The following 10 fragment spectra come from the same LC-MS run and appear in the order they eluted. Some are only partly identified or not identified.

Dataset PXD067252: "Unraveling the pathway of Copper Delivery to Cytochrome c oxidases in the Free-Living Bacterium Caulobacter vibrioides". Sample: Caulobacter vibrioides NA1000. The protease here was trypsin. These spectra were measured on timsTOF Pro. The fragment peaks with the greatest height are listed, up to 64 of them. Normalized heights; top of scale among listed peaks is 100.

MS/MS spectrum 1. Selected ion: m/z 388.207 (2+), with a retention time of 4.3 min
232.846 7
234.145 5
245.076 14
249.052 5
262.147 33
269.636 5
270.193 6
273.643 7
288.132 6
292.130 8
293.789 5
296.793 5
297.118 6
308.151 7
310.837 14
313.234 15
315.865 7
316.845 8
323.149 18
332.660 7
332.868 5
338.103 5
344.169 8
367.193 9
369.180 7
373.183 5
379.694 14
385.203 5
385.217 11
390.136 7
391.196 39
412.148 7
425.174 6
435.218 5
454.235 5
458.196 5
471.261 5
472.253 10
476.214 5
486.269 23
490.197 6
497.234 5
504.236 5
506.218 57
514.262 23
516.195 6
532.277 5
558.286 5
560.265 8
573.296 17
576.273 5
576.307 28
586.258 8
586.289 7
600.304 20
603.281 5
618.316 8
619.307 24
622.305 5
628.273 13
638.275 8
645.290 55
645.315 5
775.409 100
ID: not identified
Measured neutral mass: 774.399 Da

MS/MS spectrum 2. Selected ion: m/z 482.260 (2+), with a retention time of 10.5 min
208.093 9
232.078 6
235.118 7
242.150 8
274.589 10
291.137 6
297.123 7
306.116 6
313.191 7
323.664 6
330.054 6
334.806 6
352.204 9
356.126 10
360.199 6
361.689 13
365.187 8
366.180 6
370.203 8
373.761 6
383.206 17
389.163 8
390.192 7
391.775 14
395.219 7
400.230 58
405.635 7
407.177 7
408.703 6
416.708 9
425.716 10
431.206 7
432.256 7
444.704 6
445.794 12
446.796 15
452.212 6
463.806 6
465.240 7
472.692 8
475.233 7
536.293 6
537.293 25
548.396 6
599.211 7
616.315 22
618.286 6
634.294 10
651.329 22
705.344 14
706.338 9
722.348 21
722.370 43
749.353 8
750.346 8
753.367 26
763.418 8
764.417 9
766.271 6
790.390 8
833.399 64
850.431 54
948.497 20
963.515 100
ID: no confident match
Measured neutral mass: 962.505 Da

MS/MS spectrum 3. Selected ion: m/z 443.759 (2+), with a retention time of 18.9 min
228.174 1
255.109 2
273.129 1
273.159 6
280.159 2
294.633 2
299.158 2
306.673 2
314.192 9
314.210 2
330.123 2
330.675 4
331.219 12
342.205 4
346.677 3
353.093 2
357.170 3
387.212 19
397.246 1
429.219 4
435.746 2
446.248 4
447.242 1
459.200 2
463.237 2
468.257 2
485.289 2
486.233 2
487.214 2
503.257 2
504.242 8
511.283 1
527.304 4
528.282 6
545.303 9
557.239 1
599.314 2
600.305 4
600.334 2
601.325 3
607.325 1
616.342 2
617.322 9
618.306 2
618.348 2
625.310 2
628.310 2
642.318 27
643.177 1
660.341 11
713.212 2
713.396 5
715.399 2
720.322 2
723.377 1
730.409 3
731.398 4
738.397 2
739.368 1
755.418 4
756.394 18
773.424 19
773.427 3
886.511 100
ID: none found
Measured neutral mass: 885.503 Da

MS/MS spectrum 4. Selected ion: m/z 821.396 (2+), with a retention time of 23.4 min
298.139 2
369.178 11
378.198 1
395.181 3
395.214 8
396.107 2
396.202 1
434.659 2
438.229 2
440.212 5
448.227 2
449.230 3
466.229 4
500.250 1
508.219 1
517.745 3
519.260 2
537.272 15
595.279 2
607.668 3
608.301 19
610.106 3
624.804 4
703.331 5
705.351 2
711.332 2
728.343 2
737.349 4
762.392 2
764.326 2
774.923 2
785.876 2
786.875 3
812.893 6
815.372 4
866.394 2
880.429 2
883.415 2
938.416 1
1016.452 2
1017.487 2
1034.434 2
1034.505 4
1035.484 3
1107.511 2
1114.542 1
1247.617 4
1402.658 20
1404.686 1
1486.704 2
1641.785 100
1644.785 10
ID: unassigned
Measured neutral mass: 1640.777 Da

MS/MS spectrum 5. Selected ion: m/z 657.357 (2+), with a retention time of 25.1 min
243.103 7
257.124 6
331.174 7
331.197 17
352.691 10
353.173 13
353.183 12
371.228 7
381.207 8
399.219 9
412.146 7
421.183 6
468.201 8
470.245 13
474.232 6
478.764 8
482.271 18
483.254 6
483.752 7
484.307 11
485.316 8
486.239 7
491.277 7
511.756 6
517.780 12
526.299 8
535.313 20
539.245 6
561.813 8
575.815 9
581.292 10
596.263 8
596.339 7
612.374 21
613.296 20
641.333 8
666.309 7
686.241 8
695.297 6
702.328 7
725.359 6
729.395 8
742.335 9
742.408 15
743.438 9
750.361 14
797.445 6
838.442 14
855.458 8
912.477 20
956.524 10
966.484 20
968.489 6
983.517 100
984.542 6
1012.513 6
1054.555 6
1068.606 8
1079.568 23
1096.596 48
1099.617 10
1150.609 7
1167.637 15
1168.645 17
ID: no reliable match
Measured neutral mass: 1312.699 Da

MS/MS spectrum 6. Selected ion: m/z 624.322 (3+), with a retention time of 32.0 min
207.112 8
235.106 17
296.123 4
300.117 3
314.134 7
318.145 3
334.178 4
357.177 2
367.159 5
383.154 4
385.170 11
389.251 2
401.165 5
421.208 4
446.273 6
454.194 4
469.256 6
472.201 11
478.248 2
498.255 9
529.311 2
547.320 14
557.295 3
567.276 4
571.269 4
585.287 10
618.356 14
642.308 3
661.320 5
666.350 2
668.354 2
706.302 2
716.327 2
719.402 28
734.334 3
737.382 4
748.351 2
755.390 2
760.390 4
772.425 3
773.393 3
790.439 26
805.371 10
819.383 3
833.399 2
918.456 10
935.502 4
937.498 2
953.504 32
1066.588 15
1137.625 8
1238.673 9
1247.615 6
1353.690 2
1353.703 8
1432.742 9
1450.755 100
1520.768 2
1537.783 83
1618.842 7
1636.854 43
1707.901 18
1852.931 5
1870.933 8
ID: not identified
Measured neutral mass: 1869.944 Da

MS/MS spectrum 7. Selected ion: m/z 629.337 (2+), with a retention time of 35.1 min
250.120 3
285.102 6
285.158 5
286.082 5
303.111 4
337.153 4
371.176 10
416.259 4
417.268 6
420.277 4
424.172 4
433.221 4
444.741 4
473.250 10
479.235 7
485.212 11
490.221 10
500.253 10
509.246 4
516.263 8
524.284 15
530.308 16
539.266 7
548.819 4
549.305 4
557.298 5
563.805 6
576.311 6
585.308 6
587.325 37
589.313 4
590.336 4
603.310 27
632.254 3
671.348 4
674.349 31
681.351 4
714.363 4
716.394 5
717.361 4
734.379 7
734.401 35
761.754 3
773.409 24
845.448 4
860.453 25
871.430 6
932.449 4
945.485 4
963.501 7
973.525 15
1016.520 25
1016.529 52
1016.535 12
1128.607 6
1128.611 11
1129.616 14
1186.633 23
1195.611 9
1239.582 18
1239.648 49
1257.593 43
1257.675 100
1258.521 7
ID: not identified
Measured neutral mass: 1256.659 Da

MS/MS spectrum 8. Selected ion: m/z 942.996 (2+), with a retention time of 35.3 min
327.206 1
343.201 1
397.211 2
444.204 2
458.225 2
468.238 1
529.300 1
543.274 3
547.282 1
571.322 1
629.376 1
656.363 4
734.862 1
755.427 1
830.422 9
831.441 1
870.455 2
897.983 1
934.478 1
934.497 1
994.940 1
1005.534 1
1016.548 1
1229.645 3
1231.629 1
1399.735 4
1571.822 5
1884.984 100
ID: no confident match
Measured neutral mass: 1883.977 Da

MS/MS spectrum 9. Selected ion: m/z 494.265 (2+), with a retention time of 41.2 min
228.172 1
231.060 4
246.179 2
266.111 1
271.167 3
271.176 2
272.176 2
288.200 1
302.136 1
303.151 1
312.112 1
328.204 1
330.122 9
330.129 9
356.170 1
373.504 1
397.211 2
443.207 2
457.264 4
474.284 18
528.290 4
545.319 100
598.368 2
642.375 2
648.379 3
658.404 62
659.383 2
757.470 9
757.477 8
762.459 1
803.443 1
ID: no confident match
Measured neutral mass: 986.515 Da

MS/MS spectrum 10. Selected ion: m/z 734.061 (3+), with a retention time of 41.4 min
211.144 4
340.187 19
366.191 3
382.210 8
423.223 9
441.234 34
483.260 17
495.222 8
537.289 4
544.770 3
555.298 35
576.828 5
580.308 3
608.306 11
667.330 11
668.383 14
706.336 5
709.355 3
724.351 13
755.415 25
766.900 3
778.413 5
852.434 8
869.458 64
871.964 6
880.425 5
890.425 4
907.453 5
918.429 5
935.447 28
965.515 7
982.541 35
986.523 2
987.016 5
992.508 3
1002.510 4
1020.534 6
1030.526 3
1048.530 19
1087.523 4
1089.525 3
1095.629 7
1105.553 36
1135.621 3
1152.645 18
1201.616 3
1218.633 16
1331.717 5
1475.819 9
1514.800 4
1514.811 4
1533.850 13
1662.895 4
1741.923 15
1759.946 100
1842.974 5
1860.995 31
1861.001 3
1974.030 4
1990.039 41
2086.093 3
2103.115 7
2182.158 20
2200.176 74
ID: unknown
Measured neutral mass: 2199.161 Da